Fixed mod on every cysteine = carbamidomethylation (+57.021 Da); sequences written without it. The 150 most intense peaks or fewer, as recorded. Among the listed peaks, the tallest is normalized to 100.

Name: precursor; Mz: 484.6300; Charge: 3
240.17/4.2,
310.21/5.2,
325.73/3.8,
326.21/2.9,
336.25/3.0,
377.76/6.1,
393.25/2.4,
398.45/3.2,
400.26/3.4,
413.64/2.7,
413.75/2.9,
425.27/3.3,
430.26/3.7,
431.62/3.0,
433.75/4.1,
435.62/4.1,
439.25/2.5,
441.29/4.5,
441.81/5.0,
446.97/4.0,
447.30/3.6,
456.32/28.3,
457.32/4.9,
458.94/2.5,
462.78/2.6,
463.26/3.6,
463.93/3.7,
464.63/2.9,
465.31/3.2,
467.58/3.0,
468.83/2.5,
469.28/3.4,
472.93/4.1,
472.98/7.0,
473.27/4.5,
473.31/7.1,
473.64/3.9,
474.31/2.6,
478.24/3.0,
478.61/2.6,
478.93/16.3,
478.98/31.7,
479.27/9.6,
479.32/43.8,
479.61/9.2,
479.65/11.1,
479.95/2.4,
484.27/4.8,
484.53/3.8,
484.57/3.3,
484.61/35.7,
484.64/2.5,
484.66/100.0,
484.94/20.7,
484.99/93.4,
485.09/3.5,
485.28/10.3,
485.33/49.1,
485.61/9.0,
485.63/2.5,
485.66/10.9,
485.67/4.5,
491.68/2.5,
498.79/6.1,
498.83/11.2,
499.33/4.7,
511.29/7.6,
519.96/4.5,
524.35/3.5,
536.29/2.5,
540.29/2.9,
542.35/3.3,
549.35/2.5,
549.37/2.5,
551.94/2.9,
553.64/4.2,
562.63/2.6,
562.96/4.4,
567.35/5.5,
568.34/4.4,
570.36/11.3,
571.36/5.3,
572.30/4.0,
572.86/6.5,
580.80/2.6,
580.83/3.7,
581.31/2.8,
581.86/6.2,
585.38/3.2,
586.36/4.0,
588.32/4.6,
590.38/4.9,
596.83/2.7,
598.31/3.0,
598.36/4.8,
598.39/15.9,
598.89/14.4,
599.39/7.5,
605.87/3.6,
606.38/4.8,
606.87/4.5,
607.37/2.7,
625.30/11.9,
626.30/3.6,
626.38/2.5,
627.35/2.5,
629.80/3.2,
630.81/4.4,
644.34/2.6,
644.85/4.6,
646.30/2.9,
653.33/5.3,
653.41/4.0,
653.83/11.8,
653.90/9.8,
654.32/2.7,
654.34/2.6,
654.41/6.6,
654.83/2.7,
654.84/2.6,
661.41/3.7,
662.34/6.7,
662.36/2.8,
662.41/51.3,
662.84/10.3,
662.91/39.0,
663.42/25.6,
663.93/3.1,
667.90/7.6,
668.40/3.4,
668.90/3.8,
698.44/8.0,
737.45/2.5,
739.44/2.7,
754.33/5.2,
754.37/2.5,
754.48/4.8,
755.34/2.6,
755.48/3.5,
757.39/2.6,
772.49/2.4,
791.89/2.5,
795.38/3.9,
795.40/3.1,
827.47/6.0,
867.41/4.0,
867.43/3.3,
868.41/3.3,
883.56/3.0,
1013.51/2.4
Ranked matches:
1. KQVRIEKNPARL	0.99
Mods: none; Calculated mass: 1450.8732 Da; Precursor mass error: -3.5 ppm; Backbone bonds with an ion: 6 of 11; Source protein: Paraspeckle component 1 (PSPC1, Q8WXF1); Residues: 8-19; Observed mass: 1450.868 Da
Identified fragments: 240.17: b2-17, 377.76: b6^2, 441.81: b7^2, 456.32: y4, 457.32: y4+i, 478.98: p-18^3, 498.83: b8^2, 570.36: y5, 571.36: y5+i, 598.39: y10^2, 625.30: b5, 626.30: b5+i, 662.41: y11^2, 698.44: y6, 754.33: b6, 827.47: y7

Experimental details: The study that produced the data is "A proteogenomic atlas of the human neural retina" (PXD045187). The specimen is from Homo sapiens. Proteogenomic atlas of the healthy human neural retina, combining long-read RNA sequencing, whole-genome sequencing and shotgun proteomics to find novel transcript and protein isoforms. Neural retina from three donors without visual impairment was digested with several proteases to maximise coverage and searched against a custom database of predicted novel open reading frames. Sample details: material: neural retina; clinical group: healthy (no visual impairment). Digestion was done with chymotrypsin. Analysis was carried out on timsTOF Pro 2. Fragments were measured at unit resolution, so match them within 0.5 m/z.